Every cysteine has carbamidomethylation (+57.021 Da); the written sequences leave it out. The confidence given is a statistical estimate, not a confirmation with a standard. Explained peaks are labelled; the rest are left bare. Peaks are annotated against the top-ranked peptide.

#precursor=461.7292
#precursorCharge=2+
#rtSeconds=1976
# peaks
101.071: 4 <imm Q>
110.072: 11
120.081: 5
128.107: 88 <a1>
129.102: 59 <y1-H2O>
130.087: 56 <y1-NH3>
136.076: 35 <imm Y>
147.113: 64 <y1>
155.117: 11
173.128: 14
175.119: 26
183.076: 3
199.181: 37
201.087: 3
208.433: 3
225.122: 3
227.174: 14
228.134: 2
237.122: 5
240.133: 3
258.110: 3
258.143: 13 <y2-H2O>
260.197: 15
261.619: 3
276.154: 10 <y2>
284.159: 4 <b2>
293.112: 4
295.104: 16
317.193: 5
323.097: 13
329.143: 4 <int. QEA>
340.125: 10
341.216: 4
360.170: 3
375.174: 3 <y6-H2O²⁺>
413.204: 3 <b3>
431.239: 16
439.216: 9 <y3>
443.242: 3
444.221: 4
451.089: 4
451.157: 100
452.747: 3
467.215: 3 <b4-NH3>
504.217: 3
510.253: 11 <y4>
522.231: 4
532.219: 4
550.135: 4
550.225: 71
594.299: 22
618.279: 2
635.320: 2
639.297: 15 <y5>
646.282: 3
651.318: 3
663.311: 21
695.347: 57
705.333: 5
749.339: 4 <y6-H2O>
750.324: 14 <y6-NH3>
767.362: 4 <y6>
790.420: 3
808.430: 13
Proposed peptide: [Acetyl]-IQEAYEK
Confidence: 90%
Mods: acetylation on the N-terminus
Molecular formula: C41H63N9O15
Theoretical neutral mass: 921.4444 Da
Bond coverage: 6 of 6
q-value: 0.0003
From protein: Guanidino acid hydrolase, mitochondrial (AGMAT, Q9BSE5)
Location: 141-147
Species: Homo sapiens

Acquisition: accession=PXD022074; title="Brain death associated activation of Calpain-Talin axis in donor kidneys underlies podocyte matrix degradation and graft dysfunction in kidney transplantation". The biological material was derived from Homo sapiens. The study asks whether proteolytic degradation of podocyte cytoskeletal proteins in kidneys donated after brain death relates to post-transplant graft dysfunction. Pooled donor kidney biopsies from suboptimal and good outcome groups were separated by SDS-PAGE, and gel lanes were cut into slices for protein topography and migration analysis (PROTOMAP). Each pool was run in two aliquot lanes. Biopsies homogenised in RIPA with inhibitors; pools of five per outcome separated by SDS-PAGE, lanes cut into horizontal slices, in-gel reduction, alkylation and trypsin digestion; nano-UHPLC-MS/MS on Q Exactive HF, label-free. The sample: run type: fraction series; material: kidney cortex biopsy, pooled; fraction: gel slice 16. Proteolytic enzyme: trypsin. Note that the instrument was Q Exactive HF.